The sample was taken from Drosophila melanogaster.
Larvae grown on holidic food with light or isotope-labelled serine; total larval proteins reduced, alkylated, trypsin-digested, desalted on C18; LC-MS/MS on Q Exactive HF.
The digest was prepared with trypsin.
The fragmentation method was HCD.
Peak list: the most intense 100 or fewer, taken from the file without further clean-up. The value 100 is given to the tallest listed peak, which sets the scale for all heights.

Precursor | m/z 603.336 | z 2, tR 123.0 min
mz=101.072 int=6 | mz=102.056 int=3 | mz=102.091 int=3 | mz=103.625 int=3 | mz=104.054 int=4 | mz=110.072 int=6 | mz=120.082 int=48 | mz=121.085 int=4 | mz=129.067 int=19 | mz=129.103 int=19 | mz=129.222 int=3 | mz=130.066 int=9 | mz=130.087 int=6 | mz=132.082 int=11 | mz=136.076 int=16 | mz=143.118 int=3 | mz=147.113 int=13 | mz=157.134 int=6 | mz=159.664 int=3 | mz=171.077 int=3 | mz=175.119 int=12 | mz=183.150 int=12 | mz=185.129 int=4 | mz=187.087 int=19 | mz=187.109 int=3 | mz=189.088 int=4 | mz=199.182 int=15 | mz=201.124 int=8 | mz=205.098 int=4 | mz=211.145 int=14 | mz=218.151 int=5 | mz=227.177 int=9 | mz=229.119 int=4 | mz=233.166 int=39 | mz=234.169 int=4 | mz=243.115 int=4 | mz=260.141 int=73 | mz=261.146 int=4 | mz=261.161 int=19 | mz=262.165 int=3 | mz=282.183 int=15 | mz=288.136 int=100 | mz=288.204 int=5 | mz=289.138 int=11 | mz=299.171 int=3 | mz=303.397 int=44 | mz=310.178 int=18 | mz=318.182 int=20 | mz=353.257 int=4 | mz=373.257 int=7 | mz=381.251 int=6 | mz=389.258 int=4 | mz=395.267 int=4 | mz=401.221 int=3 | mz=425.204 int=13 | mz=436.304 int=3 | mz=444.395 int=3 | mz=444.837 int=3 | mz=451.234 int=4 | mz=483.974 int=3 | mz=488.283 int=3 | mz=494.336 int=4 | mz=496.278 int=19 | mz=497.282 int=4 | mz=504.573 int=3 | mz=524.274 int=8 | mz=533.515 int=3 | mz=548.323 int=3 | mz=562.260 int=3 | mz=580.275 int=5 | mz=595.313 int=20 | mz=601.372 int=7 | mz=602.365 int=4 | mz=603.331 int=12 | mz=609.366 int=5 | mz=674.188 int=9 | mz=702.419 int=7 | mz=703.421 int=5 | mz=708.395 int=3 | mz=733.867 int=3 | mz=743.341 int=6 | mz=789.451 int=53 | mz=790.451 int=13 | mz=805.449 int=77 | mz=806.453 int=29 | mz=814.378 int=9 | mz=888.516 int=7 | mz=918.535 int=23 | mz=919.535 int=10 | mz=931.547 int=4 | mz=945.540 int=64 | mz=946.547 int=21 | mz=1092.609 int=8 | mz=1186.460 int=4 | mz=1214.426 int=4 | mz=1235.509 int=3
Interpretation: TWLPIAVDYK
Confidence: 0.99
Mods: none
Calculated monoisotopic mass: 1204.6492 Da
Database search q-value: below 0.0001
Neutral mass: 1204.657 Da
Residues whose order the peaks leave open: T1-W2
Assigned peaks: y(1)-H2O 129.10, y(1)-NH3 130.09, imm(Y) 136.08, y(1) 147.11, a(2) 260.14, a(2) iso1 261.15, internal PIA 282.18, b(2) 288.14, b(2) iso1 289.14, y(2) 310.18, internal PIAV 381.25, internal LPIA 395.27, b(3) 401.22, y(3) 425.20, internal PIAVD 496.28, internal PIAVD iso1 497.28, y(4) 524.27, y(5) 595.31, precursor 2+ 603.33, y(6) 708.40, y(7) 805.45, y(7) iso1 806.45, y(8) 918.54, y(8) iso1 919.54
Likely also present: LFGVSTLDVVR, charge 2, m/z 603.35; its peaks: y(1) 175.12, b(2) 261.16, b(3) 318.18, y(3) 373.26, y(4) 488.28, y(5) 601.37, y(6) 702.42, y(7) 789.45, y(8) 888.52, y(9) 945.54, y(10) 1092.61